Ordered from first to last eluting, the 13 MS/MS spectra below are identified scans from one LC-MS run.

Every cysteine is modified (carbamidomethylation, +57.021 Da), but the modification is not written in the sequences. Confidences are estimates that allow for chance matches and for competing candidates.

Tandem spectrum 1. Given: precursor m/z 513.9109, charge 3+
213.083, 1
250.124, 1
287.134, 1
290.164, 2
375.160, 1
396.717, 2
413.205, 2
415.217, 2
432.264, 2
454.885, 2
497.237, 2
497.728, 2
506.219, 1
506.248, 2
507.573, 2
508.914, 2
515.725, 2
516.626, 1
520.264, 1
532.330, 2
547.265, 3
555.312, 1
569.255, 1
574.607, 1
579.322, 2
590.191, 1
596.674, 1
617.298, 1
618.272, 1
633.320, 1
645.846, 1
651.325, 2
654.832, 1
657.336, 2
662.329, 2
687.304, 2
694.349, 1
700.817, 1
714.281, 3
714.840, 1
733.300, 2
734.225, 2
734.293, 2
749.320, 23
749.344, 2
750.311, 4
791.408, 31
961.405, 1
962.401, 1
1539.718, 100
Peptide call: QRFDSDPDFKER
Conf.: probable, 90%
Calculated monoisotopic mass: 1538.7114 Da; Precursor error: -0.3 ppm; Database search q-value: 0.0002
Identified fragments: 432.264 y3; 579.322 y4; 290.164 y4²⁺; 694.349 y5; 791.408 y6; 497.237 y8²⁺; 547.265 b4; 749.320 b6; 375.160 b6²⁺; 961.405 b8; 287.134 y2-NH3; 415.217 b3-NH3; 1539.718 precursor; 617.298 internal PDFKE

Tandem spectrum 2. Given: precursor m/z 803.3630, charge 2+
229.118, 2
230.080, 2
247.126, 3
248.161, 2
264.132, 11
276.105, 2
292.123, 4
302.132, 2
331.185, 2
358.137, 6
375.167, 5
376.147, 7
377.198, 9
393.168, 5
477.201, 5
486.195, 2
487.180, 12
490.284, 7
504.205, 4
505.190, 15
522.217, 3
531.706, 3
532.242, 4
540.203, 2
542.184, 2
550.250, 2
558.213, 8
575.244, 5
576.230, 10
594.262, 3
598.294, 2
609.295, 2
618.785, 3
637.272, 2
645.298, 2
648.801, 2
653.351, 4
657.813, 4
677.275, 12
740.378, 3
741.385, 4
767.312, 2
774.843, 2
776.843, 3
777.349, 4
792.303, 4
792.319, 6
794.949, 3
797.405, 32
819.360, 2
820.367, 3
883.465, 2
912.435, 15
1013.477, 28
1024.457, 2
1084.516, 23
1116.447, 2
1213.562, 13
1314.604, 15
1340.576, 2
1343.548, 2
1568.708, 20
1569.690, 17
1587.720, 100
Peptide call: QYTEATDGSYIETK
Conf.: secure, 99%
Calculated monoisotopic mass: 1604.7206 Da; Precursor error: -5.7 ppm; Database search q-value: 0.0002
Identified fragments: 248.161 y2; 377.198 y3; 490.284 y4; 653.351 y5; 740.378 y6; 797.405 y7; 912.435 y8; 1013.477 y9; 1084.516 y10; 1213.562 y11; 1314.604 y12; 657.813 y12²⁺; 522.217 b4; 1116.447 b10; 648.801 y12-H2O²⁺; 375.167 b3-H2O; 376.147 b3-NH3; 504.205 b4-H2O; 505.190 b4-NH3; 575.244 b5-H2O; 576.230 b5-NH3; 677.275 b6-NH3; 792.303 b7-NH3; 1340.576 b12-H2O; 264.132 a2; 302.132 internal TEA

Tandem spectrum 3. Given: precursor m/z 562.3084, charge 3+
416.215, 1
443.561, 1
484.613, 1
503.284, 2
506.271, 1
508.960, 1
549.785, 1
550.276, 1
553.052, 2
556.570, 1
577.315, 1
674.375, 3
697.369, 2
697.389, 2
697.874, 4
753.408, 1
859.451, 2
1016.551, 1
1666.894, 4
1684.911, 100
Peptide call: YKGIAHGVGQSEILGR
Conf.: probable, 90%
Calculated monoisotopic mass: 1683.9057 Da; Precursor error: -1.4 ppm; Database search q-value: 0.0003
Identified fragments: 674.375 y6; 859.451 y8; 697.389 y14²⁺; 506.271 b10²⁺; 549.785 b11²⁺; 1684.911 precursor

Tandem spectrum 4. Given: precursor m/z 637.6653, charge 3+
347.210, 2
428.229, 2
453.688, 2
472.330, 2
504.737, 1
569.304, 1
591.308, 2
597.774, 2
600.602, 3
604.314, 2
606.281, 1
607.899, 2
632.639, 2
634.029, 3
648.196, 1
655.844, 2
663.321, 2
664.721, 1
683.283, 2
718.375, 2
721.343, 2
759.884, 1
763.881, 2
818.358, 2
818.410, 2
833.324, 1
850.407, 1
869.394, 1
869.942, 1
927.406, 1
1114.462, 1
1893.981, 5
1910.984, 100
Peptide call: FKAEQGHGANNGIDIAIR
Conf.: probable, 90%
Calculated monoisotopic mass: 1909.9759 Da; Precursor error: -0.9 ppm; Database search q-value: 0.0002
Identified fragments: 472.330 y4; 718.375 y14²⁺; 818.410 y16²⁺; 347.210 b3; 604.314 b5; 606.281 b12²⁺; 597.774 b12-NH3²⁺; 1910.984 precursor

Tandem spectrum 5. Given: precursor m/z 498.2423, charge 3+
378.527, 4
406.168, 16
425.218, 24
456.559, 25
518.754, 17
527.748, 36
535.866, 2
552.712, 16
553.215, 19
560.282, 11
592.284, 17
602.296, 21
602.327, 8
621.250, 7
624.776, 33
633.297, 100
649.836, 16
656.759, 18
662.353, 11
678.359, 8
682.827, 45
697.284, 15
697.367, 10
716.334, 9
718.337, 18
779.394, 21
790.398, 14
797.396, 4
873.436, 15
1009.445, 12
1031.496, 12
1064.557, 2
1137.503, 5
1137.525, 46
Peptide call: GAVQFFM[+15.9949]KEYEK
Conf.: probable, 90%
Calculated monoisotopic mass: 1491.7068 Da; Precursor error: -1.2 ppm; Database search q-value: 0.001
Identified fragments: 1137.525 y8; 633.297 y9²⁺; 682.827 y10²⁺; 718.337 y11²⁺; 527.748 b9²⁺; 678.359 y5-H2O; 779.394 y6-CH4SO; 624.776 y9-NH3²⁺; 518.754 b9-H2O²⁺

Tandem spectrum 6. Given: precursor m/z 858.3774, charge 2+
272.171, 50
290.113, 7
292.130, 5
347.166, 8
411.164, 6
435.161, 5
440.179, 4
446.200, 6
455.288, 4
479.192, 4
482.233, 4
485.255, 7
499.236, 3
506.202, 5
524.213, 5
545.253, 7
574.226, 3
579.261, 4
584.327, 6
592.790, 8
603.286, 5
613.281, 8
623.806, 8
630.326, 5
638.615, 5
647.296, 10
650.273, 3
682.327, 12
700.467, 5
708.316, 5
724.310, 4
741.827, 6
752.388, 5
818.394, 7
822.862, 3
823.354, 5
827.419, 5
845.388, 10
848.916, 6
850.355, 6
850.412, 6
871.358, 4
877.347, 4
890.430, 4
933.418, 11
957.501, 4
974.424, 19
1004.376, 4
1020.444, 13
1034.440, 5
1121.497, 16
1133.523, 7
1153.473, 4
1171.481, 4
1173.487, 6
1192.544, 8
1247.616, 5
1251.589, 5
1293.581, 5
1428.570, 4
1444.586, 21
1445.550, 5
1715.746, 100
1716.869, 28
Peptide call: AYGMTAFEYHGTDPR
Conf.: secure, 99%
Calculated monoisotopic mass: 1714.7410 Da; Precursor error: -0.4 ppm; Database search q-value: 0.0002
Identified fragments: 272.171 y2; 682.327 y6; 845.388 y7; 974.424 y8; 1121.497 y9; 1192.544 y10; 1293.581 y11; 647.296 y11²⁺; 822.862 y14²⁺; 292.130 b3; 524.213 b5; 871.358 b8; 1034.440 b9; 1171.481 b10; 1444.586 b13; 506.202 b5-H2O; 724.310 b7-H2O; 1153.473 b10-H2O; 1715.746 precursor; 411.164 internal HGTD; 440.179 internal FEY

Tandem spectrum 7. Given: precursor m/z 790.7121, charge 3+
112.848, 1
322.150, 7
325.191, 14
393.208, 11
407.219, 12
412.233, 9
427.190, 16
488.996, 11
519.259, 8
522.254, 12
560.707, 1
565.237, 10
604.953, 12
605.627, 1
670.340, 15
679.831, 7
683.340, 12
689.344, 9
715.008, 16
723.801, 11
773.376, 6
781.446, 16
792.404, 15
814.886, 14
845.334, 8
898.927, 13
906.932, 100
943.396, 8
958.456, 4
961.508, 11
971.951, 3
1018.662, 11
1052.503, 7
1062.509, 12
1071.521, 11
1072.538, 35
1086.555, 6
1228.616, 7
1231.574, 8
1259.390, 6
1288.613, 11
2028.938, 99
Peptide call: EVLSEPSAEAEDGWQSVQRPR
Conf.: probable, 90%
Calculated monoisotopic mass: 2369.1248 Da; Precursor error: -4.3 ppm; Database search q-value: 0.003
Identified fragments: 1228.616 y10; 814.886 y14²⁺; 906.932 y16²⁺; 2028.938 y18; 1071.521 y19²⁺; 1062.509 y19-H2O²⁺

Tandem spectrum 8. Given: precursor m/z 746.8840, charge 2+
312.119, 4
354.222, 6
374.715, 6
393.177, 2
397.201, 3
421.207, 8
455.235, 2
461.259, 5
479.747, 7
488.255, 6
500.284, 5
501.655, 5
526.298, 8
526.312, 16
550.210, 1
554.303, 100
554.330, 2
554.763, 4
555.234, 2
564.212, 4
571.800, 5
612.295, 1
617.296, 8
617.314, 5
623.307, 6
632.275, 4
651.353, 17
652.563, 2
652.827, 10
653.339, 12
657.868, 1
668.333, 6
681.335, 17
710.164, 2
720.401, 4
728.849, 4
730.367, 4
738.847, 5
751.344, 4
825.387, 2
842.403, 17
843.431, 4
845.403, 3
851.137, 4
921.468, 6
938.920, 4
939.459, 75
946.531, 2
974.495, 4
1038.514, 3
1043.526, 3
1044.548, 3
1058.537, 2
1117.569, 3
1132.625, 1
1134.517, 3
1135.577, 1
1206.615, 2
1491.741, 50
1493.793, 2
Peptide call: SRNPVPPPECVAGI
Conf.: secure, 99%
Calculated monoisotopic mass: 1491.7504 Da; Precursor error: +2.0 ppm; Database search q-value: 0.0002
Identified fragments: 842.403 y8; 939.459 y9; 1038.514 y10; 1135.577 y11; 455.235 b4; 554.303 b5; 651.353 b6; 374.715 b7²⁺; 974.495 b9; 1134.517 b10; 617.314 b11²⁺; 652.827 b12²⁺; 681.335 b13²⁺; 921.468 y9-H2O; 1117.569 y11-H2O; 526.312 a5; 421.207 internal PPPE

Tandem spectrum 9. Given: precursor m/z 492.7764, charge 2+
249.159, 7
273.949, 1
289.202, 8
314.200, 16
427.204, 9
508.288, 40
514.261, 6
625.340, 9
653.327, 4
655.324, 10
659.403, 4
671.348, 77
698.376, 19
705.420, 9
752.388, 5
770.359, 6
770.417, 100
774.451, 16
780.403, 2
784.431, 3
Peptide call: TLVYYIGR
Conf.: probable, 90%
Calculated monoisotopic mass: 983.5440 Da; Precursor error: -5.9 ppm; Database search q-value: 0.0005
Identified fragments: 508.288 y4; 671.348 y5; 770.417 y6

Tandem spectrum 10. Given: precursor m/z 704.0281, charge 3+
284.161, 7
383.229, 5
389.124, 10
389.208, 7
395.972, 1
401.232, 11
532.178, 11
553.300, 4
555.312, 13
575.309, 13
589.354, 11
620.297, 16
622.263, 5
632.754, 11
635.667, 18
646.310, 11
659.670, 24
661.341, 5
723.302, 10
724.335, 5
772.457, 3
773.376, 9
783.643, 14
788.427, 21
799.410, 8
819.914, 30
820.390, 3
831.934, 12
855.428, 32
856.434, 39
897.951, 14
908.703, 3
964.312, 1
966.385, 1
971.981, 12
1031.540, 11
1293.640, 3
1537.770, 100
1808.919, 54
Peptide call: TSIVATPFDFDKAESTRPK
Conf.: probable, 90%
Calculated monoisotopic mass: 2109.0742 Da; Precursor error: -5.6 ppm; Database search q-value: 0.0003
Identified fragments: 788.427 y7; 1031.540 y9; 1293.640 y11; 1537.770 y13; 819.914 y14²⁺; 855.428 y15²⁺; 1808.919 y16; 401.232 b4; 284.161 b3-H2O; 383.229 b4-H2O; 555.312 b6-H2O

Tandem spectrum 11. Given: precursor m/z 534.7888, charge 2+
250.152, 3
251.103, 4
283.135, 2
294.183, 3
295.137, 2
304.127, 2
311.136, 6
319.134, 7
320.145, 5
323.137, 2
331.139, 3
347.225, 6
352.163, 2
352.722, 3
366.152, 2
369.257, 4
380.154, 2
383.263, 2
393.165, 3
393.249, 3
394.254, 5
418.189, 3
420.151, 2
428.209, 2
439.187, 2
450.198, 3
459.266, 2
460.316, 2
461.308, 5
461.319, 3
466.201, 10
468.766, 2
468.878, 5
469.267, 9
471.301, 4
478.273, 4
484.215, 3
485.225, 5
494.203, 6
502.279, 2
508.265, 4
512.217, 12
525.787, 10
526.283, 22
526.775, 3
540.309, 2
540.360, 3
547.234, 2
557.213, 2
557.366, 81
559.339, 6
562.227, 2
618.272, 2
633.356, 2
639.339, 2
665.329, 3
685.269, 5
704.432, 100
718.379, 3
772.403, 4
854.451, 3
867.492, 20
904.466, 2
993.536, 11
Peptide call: GGSYFPITVK
Conf.: secure, 99%
Calculated monoisotopic mass: 1067.5651 Da; Precursor error: -2.0 ppm; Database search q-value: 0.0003
Identified fragments: 347.225 y3; 460.316 y4; 557.366 y5; 704.432 y6; 352.722 y6²⁺; 867.492 y7; 512.217 b5; 468.766 y8-H2O²⁺; 993.536 y9-H2O; 494.203 b5-H2O; 904.466 b9-H2O; 525.787 precursor-H2O²⁺; 526.283 precursor-NH3²⁺; 251.103 internal SY

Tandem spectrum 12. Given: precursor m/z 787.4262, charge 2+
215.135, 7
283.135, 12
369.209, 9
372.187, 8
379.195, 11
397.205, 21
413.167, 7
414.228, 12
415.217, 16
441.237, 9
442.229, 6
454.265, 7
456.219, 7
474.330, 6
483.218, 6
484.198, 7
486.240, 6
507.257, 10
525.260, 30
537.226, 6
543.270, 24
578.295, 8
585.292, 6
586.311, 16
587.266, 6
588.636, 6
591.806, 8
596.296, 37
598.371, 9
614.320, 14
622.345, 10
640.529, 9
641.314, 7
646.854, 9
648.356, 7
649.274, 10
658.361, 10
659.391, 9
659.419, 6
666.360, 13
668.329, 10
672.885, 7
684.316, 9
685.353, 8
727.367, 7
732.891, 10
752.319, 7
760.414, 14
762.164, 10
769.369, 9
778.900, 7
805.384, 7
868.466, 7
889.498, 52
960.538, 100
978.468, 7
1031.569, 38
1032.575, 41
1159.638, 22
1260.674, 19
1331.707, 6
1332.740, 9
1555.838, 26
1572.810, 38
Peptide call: ELATQAATEANTLLK
Conf.: secure, 99%
Calculated monoisotopic mass: 1572.8359 Da; Precursor error: +1.2 ppm; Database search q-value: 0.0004
Identified fragments: 474.330 y4; 659.419 y6; 889.498 y8; 960.538 y9; 1031.569 y10; 1159.638 y11; 1260.674 y12; 1331.707 y13; 666.360 y13²⁺; 415.217 b4; 543.270 b5; 614.320 b6; 685.353 b7; 397.205 b4-H2O; 525.260 b5-H2O; 596.296 b6-H2O; 668.329 b7-NH3; 769.369 b8-NH3; 215.135 a2; 778.900 precursor-NH3²⁺; 372.187 internal ATQA; 1032.575 y10 isotope

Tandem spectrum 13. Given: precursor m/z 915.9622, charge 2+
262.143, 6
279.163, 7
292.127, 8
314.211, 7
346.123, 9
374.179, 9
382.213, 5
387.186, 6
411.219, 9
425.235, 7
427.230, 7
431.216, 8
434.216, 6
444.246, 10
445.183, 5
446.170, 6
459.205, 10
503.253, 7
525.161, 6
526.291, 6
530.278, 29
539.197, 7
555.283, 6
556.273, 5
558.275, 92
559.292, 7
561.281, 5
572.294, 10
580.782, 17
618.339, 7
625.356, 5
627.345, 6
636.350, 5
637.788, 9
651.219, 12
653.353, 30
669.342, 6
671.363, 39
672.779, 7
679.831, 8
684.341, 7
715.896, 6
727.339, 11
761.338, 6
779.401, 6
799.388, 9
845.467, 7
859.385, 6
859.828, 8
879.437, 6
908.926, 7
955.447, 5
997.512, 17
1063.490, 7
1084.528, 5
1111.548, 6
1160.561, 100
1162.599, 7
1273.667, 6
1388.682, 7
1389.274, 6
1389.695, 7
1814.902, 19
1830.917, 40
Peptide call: IVTEDIPANMEAIASEK
Conf.: secure, 99%
Calculated monoisotopic mass: 1829.9081 Da; Precursor error: +1.0 ppm; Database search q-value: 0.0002
Identified fragments: 434.216 y4; 618.339 y6; 1063.490 y10; 1160.561 y11; 580.782 y11²⁺; 1273.667 y12; 1388.682 y13; 314.211 b3; 558.275 b5; 671.363 b6; 1084.528 b10; 530.278 y5-NH3; 425.235 b4-H2O; 653.353 b6-H2O; 1830.917 precursor; 346.123 internal TED; 446.170 internal ANME; 459.205 internal TEDI; 1389.695 y13 isotope

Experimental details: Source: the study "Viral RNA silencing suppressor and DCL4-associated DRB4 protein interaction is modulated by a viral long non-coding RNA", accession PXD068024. The sample material stems from Nicotiana benthamiana. The sample: material: leaf; treatment: TurboID-EYFP-p14 (bait); extract: streptavidin enrichment of biotinylated proteins; dose: 200 µM biotin; time: 40 h post-infiltration plus 6 h biotin; method: timsTOF Pro 2, DDA. Cleaved with trypsin.